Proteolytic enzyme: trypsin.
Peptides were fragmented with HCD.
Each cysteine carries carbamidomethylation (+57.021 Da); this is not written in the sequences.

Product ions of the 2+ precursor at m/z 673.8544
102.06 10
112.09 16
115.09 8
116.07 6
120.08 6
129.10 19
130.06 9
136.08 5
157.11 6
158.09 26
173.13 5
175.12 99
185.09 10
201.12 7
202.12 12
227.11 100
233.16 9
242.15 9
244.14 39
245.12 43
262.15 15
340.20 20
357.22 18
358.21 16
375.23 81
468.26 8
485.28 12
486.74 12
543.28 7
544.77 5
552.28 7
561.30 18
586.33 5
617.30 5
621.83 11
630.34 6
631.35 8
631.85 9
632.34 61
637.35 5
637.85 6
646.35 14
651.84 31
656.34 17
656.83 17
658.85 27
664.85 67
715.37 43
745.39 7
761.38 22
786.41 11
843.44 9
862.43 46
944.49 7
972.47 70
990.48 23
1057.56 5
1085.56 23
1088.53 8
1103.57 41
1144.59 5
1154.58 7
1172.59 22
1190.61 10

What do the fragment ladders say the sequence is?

Taking the precursor at m/z 673.8544 with its charge of 2+, we get a neutral mass of 1345.694 Da.

Series: y; read from: C-terminus; start: water plus a proton (19.018):
y1 175.12: +156.10 = R
y2 262.15: +87.03 = S
y3 375.23: +113.08 = L/I
y? 561.30: +186.07 = a gap consistent with W, or A + D, or E + G
y? 632.34: +71.04 = A
y? 761.38: +129.04 = E
y? 862.43: +101.05 = T
y? 990.48: +128.05 = Q
y? 1103.57: +113.09 = L/I
Gap between the last y ion and the whole peptide (MH+): 243.13 = a gap consistent with D + K, or R + S

b ions: N-terminus first, starting mass one proton (1.007):
b2 244.14: +243.13 = a gap consistent with D + K, or R + S
b3 357.22: +113.08 = L/I
b4 485.28: +128.06 = Q
b5 586.33: +101.05 = T
b6 715.37: +129.04 = E
b7 786.41: +71.04 = A
b8 843.44: +57.03 = G
b9 972.47: +129.03 = E
b10 1085.56: +113.09 = L/I
b11 1172.59: +87.03 = S
Last b -> MH+ - H2O (whole peptide): 156.10 = R

Reading, N- to C-terminus: {243.13}LQTEAGELSR (unresolved stretches are given as masses). L stands for leucine or isoleucine, which have the same mass.

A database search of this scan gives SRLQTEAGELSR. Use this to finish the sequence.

243.13 Da is SR, whose residues add up to 243.133.
Calculated mass 1345.695 Da; observed 1345.694 Da.

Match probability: 99%
Peaks accounted for: y1 +R = 175.12, y2 +S = 262.15, y3 +L = 375.23, y5 +GE = 561.30, y6 +A = 632.34, y7 +E = 761.38, y8 +T = 862.43, y9 +Q = 990.48, y10 +L = 1103.57, y10^2+ = 552.28, y11^2+ +R = 630.34, b2 +SR = 244.14, b3 +L = 357.22, b4 +Q = 485.28, b5 +T = 586.33, b6 +E = 715.37, b7 +A = 786.41, b8 +G = 843.44, b9 +E = 972.47, b9^2+ = 486.74, b10 +L = 1085.56, b10^2+ = 543.28, b11 +S = 1172.59, y1-H2O = 157.11, y1-NH3 = 158.09, y2-NH3 = 245.12, y3-NH3 = 358.21, y11-NH3^2+ = 621.83, b2-NH3 = 227.11, b3-NH3 = 340.20, b4-NH3 = 468.26, b11-H2O = 1154.58, a10 = 1057.56, a11 = 1144.59, precursor-H2O^2+ = 664.85, LS-CO internal = 173.13, LS internal = 201.12, LQ internal = 242.15, imm. E = 102.06, imm. R-NH3 = 112.09